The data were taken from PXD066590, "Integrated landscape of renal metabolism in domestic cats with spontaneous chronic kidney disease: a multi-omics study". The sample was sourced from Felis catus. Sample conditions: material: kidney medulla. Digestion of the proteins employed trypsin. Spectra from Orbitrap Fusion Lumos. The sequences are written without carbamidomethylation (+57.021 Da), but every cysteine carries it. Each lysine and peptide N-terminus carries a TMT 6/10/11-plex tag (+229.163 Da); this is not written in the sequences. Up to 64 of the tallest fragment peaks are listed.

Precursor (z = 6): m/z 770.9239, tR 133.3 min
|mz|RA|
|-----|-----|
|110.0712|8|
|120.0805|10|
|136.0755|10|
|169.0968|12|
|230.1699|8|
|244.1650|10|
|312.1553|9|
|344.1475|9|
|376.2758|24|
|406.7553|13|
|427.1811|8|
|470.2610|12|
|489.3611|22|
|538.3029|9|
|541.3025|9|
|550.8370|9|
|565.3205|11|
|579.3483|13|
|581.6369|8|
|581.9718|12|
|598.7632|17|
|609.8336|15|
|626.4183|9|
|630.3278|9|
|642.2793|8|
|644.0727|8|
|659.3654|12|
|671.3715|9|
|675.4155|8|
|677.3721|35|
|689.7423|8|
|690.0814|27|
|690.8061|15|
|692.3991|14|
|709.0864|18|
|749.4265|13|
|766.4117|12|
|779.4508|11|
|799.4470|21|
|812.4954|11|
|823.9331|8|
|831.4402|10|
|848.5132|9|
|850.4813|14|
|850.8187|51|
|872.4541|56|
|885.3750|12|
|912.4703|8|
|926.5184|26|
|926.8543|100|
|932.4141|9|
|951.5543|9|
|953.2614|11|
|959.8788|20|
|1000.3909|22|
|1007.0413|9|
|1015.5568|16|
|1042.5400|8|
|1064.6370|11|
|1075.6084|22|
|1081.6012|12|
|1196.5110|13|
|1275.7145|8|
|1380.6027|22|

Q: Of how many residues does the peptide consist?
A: 34 residues long.

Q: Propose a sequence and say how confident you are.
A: VEGDLKGPEVDIKGPNVDIDVPDVDVHGPDWHLK
Probability correct: 99%

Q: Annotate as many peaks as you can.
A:
ion	m/z
immonium H	110.0712
intact tag	230.1699
DVP internal	312.1553
EVD internal	344.1475
y1	376.2758
y4 2+	406.7553
DVPD internal	427.1811
y2	489.3611
y7 2+	541.3025
b6 2+	550.8370
b7 2+	579.3483
y13 3+	581.9718
y8 2+	609.8336
y3	626.4183
b4	630.3278
y9 2+	659.3654
b13 3+	690.0814
b9 2+	692.3991
b14 3+	709.0864
y11 2+	766.4117
b16 3+	779.4508
b11 2+	799.4470
y4	812.4954
y12 2+	823.9331
b18 3+	850.8187
y13 2+	872.4541
b20 3+	926.8543
b21 3+	959.8788
y7	1081.6012
b18 2+	1275.7145

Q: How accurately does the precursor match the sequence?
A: Compared with the calculated m/z (770.9247), the error amounts to -1.1 ppm.